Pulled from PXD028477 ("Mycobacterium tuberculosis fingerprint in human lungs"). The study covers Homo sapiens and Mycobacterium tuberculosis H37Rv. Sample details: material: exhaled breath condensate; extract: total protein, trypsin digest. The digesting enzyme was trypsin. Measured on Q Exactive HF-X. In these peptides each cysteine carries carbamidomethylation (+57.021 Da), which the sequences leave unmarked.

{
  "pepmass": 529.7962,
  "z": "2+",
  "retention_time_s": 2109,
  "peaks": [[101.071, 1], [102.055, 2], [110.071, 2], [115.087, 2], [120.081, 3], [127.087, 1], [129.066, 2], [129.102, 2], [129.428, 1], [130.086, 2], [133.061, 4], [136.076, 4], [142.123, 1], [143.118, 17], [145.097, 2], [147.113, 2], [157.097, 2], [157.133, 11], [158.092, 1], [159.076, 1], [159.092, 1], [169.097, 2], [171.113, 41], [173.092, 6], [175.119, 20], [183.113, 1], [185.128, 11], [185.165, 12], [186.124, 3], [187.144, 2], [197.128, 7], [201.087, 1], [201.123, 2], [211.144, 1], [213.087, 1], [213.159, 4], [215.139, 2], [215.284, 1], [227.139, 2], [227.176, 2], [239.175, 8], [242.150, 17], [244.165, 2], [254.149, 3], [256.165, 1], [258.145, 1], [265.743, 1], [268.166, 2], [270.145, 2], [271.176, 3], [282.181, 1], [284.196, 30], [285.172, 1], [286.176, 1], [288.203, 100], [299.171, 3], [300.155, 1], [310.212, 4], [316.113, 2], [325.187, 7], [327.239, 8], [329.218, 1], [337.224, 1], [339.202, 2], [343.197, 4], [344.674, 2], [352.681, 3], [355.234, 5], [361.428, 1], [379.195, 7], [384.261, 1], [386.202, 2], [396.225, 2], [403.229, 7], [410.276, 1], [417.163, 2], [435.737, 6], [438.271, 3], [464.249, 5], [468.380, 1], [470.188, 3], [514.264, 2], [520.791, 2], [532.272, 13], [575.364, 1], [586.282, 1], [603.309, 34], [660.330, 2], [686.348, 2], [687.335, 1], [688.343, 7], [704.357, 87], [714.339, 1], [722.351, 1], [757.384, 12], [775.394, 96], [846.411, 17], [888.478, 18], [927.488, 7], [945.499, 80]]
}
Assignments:
- 175.119: y1
- 288.203: y2
- 403.229: y3
- 532.272: y4
- 603.309: y5
- 704.357: y6
- 352.681: y6^2
- 775.394: y7
- 888.478: y8
- 945.499: y9
- 171.113: b2
- 284.196: b3
- 355.234: b4
- 158.092: y1-17
- 271.176: y2-17
- 386.202: y3-17
- 514.264: y4-18
- 586.282: y5-17
- 686.348: y6-18
- 687.335: y6-17
- 757.384: y7-18
- 379.195: y7-18^2
- 435.737: y8-18^2
- 927.488: y9-18
- 464.249: y9-18^2
- 337.224: b4-18
- 438.271: b5-18
- 143.118: a2
- 327.239: a4
- 520.791: prec-18^2
- 145.097: int. AT-28
- 157.133: int. LA-28
- 173.092: int. AT
- 185.128: int. LA
- 201.087: int. AE
- 242.150: int. GLA
- 268.166: int. LAT-18
- 286.176: int. LAT
- 316.113: int. AED
- 343.197: int. GLAT
- 417.163: int. TAED
- 102.055: imm. E
ID: IGLATAEDIR
Confidence: confident, 99%
Mods: none
Precursor error: +1.0 ppm
Bond coverage: 9 of 9
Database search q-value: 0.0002
Protein's organism: Mycobacterium tuberculosis
Precursor neutral mass: 1057.578 Da